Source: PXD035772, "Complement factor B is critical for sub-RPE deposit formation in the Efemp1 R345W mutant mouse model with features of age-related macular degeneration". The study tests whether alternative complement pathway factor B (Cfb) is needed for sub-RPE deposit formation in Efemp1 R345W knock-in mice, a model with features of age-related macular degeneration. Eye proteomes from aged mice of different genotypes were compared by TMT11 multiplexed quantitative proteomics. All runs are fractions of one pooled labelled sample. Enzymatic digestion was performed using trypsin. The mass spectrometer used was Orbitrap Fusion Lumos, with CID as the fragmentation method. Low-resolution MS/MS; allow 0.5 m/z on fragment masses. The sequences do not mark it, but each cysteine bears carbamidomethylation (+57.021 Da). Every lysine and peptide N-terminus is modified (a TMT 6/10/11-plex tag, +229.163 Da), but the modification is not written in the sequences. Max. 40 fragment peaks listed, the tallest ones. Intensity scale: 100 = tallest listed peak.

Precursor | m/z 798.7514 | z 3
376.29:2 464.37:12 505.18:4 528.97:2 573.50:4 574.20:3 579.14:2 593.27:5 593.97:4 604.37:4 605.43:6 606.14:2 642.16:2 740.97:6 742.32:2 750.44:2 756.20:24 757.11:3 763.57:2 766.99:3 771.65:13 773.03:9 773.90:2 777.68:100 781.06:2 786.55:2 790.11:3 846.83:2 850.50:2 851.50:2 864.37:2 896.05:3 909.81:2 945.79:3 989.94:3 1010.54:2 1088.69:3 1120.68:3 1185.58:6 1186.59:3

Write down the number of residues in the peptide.
14 residues long.

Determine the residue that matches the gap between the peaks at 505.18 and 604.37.
The gap is 99.19, which matches valine (V), residue mass 99.07.

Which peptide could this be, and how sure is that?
{"KQPDEEPM(ox)DM(ox)VVEK": 0.99}

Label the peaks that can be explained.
[(464.37, "b4^2+"), (773.03, "b9^2+"), (605.43, "y8^2+"), (1185.58, "b6"), (593.27, "b6^2+"), (505.18, "y2"), (604.37, "y3"), (1186.59, "b6 13C"), (528.97, "b5^2+")]

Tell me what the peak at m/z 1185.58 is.
m/z: 1185.58 | Ion: b6 | Description: the first 6 residues (KQPDEE), charge 1+

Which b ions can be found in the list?
b4, b5, b6 and b9.